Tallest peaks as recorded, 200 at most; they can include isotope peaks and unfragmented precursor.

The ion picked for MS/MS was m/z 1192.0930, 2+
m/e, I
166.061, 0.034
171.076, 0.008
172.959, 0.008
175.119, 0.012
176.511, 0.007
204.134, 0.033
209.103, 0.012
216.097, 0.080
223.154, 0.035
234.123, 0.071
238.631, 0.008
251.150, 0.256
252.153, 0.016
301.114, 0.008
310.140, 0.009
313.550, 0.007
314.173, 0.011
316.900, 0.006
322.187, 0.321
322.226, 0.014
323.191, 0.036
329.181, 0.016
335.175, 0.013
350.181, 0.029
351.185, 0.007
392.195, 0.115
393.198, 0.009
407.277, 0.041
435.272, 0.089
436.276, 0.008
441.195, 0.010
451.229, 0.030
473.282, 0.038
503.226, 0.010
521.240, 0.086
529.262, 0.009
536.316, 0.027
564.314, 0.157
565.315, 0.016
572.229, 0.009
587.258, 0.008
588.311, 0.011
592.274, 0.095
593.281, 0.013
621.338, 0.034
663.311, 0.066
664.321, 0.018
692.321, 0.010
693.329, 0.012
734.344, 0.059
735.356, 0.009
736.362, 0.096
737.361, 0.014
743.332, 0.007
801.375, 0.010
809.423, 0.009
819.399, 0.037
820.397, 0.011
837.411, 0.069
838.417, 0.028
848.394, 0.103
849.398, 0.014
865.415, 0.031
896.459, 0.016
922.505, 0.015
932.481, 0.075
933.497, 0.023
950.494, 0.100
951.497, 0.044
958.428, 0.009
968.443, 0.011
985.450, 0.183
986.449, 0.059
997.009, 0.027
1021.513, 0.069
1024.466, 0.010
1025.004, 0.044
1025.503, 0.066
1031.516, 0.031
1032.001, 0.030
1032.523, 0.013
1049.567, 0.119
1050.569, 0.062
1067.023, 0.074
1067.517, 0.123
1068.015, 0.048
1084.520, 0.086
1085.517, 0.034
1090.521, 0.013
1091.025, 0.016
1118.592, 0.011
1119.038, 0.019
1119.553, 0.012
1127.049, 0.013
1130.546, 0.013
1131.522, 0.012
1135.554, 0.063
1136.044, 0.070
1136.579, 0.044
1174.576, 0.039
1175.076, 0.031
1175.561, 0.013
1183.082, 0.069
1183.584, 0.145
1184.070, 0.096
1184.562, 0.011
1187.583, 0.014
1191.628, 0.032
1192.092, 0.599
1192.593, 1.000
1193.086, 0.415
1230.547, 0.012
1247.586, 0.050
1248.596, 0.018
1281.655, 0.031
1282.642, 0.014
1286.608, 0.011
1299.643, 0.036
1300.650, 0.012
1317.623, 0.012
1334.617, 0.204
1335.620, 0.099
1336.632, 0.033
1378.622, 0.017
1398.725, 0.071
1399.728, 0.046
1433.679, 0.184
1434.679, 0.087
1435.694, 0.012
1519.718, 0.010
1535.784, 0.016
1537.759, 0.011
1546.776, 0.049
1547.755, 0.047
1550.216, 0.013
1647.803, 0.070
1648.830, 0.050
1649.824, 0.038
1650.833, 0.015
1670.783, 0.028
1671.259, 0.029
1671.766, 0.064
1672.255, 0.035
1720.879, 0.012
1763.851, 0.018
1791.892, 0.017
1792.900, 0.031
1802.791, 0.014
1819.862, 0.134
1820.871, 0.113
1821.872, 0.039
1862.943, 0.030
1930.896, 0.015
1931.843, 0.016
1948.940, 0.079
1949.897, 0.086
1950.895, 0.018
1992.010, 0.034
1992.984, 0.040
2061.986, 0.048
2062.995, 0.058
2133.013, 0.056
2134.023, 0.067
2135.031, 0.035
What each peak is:
mz,ion
204.134,y2 +GK
335.175,y3 +M
392.195,y4 +G
521.240,y5 +E
592.274,y6 +A
663.311,y7 +A
734.344,y8 +A
848.394,y9 +N
985.450,y10 +H
1084.520,y11 +V
1247.586,y12 +Y
1334.617,y13 +S
1433.679,y14 +V
1546.776,y15 +I
1647.803,y16 +T
1819.862,y18 +GD
2061.986,y20 +LE
2133.013,y21 +A
1067.023,y21^2
1135.554,y22^2 +H
251.150,b2 +LH
322.187,b3 +A
435.272,b4 +L
564.314,b5 +E
621.338,b6 +G
736.362,b7 +D
837.411,b8 +T
950.494,b9 +I
1049.567,b10 +V
1136.579,b11 +S
1299.643,b12 +Y
1398.725,b13 +V
1535.784,b14 +H
1720.879,b16 +NA
1791.892,b17 +A
896.459,b17^2
1862.943,b18 +A
1992.010,b19 +E
1025.004,b20^2 +G
1090.521,b21^2 +M
1119.038,b22^2 +G
503.226,y5-18
1230.547,y12-17
1930.896,y19-18
1127.049,y22-17^2
819.399,b8-18
932.481,b9-18
1118.592,b11-18
1281.655,b12-18
223.154,a2
407.277,a4
536.316,a5
922.505,a9
1183.082,prec-18^2
1183.584,prec-17^2
1192.092,prec^2
209.103,internal-HA
314.173,internal-ALE
451.229,internal-HALE
252.153,b2 M+1
323.191,b3 M+1
393.198,y4 M+1
436.276,b4 M+1
565.315,b5 M+1
593.281,y6 M+1
737.361,b7 M+1
820.397,b8-18 M+1
838.417,b8 M+1
849.398,y9 M+1
951.497,b9 M+1
986.449,y10 M+1
1025.503,b20^2 M+1
1050.569,b10 M+1
1067.517,y21^2 M+1
1068.015,y21^2 M+2
1085.517,y11 M+1
1091.025,b21^2 M+1
1192.593,prec^2 M+1
1193.086,prec^2 M+2
1248.596,y12 M+1
1300.650,b12 M+1
1335.620,y13 M+1
1336.632,y13 M+2
1399.728,b13 M+1
1434.679,y14 M+1
1435.694,y14 M+2
1792.900,b17 M+1
1820.871,y18 M+1
1821.872,y18 M+2
2062.995,y20 M+1
2134.023,y21 M+1
2135.031,y21 M+2
Call: LHALEGDTIVSYVHNAAAEGMGK
Confidence in the match: 99%
Modified residues: none
Chemical formula: C103H163N29O34S
Share of listed intensity explained: 81%
Protein: Elongation factor Ts (tsf, A1B8E8)
Observed mass: 2382.171 Da

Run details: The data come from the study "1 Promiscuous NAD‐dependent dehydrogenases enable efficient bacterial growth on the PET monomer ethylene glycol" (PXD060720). Sample source (organism): Paracoccus denitrificans SD1. Experimental condition: material: cells. Enzyme used for proteolysis: trypsin. Instrument: Orbitrap Exploris 480, HCD.